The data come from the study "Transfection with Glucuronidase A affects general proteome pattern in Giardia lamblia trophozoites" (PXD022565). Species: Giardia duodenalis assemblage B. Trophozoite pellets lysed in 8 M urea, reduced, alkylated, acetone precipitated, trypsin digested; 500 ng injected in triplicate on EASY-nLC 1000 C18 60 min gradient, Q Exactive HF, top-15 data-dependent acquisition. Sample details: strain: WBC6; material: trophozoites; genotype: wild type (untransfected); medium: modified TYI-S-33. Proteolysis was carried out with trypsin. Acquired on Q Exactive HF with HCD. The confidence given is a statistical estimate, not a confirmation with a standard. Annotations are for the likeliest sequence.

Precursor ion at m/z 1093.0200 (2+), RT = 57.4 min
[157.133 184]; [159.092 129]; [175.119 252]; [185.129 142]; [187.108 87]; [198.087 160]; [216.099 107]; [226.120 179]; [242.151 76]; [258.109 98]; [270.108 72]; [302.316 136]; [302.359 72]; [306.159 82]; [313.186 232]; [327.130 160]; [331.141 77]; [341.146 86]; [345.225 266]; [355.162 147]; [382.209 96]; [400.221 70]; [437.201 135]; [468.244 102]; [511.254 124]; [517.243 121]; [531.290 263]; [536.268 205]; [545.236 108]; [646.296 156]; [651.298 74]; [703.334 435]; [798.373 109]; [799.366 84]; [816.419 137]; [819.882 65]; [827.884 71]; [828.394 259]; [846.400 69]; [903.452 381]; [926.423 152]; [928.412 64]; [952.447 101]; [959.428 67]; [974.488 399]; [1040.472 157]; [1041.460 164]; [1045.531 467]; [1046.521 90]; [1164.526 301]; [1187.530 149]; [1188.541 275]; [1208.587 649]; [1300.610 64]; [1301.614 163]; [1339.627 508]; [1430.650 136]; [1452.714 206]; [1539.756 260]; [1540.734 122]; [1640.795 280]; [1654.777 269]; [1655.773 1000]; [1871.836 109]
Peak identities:
immonium W	159.092
y1	175.119
a2	187.108
internal ADA	258.109
internal SGW	331.141
b4-H2O	341.146
y3	345.225
a5	517.243
y5	531.290
b5	545.236
y7	703.334
y8	816.419
b8-H2O	828.394
b8	846.400
y9	903.452
b9-H2O	959.428
y10	974.488
y11	1045.531
y12	1208.587
y13	1339.627
y14	1452.714
y15	1539.756
y16	1640.795
Peptide call: DVSGWTSLMYAASIGDADAVR
Confidence: 99%
Other contenders: none found
Monoisotopic mass: 2184.0157 Da
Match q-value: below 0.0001
Further peaks fit a co-eluting peptide: AIQSEPQELFNGAFDVMMR/2 at m/z 1092.01, with b2 185.129, y2 306.159, b3 313.186, b4 400.221, y3 437.201, y4 536.268, y5 651.298, y8 926.423, y9 1040.472, y10 1187.530, y11 1300.610, y14 1654.777